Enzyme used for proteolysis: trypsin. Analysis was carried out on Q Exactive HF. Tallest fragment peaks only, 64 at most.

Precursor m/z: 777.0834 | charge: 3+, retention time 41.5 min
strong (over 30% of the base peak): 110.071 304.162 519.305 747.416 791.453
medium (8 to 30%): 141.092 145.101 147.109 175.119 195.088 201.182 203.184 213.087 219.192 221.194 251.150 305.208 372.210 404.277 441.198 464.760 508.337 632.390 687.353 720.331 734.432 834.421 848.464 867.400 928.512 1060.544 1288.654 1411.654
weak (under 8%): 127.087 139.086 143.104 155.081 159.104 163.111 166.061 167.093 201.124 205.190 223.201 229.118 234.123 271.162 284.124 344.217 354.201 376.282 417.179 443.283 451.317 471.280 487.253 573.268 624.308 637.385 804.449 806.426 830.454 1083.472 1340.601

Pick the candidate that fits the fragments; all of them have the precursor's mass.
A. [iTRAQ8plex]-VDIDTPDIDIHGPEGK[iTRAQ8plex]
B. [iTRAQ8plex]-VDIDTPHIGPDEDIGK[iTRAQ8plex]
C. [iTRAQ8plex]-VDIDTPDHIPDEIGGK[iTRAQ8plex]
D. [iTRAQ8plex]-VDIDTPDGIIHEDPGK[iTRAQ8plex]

Option A, [iTRAQ8plex]-VDIDTPDIDIHGPEGK[iTRAQ8plex]. The matched b and y ions number 14 for A, 7 for B, 8 for C and 8 for D.

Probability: 0.99
Peaks accounted for: imm H (110.071), internal GP-CO (127.087), internal GP (155.081), internal HG-CO (167.093), internal HG (195.088), internal DI-CO (201.124), internal PD (213.087), internal DI (229.118), internal IH (251.150), internal GPE (284.124), a1 (376.282), b1 (404.277), internal PDID (441.198), y1 (451.317), y6^2 (464.760), y2 (508.337), b2 (519.305), b3 (632.390), y3 (637.385), y4 (734.432), b4 (747.416), y5 (791.453), b5-H2O (830.454), b5 (848.464), y6 (928.512), b7 (1060.544), b9 (1288.654)